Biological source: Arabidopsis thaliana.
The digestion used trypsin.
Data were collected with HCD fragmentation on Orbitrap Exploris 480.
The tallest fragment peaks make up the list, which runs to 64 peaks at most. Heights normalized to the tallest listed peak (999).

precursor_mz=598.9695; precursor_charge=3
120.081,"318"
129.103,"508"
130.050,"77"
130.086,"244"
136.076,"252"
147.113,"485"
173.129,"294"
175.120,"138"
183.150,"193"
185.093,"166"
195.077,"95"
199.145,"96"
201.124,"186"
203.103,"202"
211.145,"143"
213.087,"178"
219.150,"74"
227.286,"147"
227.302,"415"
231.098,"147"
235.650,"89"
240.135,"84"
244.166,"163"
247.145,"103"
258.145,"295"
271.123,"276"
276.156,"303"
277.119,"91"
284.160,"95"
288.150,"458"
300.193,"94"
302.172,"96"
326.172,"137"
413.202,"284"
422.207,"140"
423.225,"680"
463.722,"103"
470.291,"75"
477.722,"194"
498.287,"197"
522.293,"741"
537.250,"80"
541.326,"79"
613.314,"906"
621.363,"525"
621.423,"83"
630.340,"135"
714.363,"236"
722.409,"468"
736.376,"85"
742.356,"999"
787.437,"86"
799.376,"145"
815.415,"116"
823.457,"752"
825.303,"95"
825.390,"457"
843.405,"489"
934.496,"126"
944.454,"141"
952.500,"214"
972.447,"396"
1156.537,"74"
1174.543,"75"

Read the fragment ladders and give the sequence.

At charge 3+, a precursor m/z of 598.9695 gives a neutral mass of 1793.887 Da.

The y series is read from the C-terminus and starts from water plus a proton (19.018):
y1 147.113: +128.095 = K
y2 276.156: +129.043 = E
y3 423.225: +147.069 = F
y4 522.293: +99.068 = V
y5 621.363: +99.070 = V
y6 722.409: +101.046 = T
y7 823.457: +101.048 = T
y8 952.500: +129.043 = E
Subtract the last y ion from the whole peptide (MH+): 842.39 = a gap that this step does not resolve

b ladder (N-terminus first), start = proton (1.007):
b2 288.150: +287.143 = a gap that fits M + R, or T + W (order open)
b4 498.287: +210.137 = a gap that fits L/I + P (order open)
b5 613.314: +115.027 = D
b6 742.356: +129.042 = E
b7 843.405: +101.049 = T
b8 972.447: +129.042 = E
b10 1174.543: +202.096 = a gap that fits A + M, or T + T (order open)

What the steps support is <287.143><210.137>DETETTVVFEK; they leave the rest open.

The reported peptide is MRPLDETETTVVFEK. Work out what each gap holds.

Gap 287.143 -> MR (287.142)
Gap 210.137 -> PL (210.137)
Its calculated mass is 1793.887 Da, and the precursor gives 1793.887.

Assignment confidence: confident, 99%
Fragment ions:
147.11  y1
276.16  y2
423.23  y3
522.29  y4
621.36  y5
722.41  y6
823.46  y7
952.50  y8
288.15  b2
498.29  b4
613.31  b5
742.36  b6
843.41  b7
422.21  b7^2+
972.45  b8
537.25  b9^2+
1174.54  b10
129.10  y1-H2O
130.09  y1-NH3
258.15  y2-H2O
934.50  y8-H2O
271.12  b2-NH3
825.39  b7-H2O
413.20  b7-H2O^2+
477.72  b8-H2O^2+
1156.54  b10-H2O
470.29  a4
714.36  a6
815.42  a7
944.45  a8
173.13  internal TV-CO
183.15  internal PL-CO
185.09  internal TT-H2O
199.15  internal VV
201.12  internal TV
203.10  internal TT
211.15  internal PL
213.09  internal ET-H2O
219.15  internal VF-CO
231.10  internal ET
247.15  internal VF
277.12  internal FE
284.16  internal TTV-H2O
300.19  internal TVV
302.17  internal TTV
326.17  internal PLD
120.08  F immonium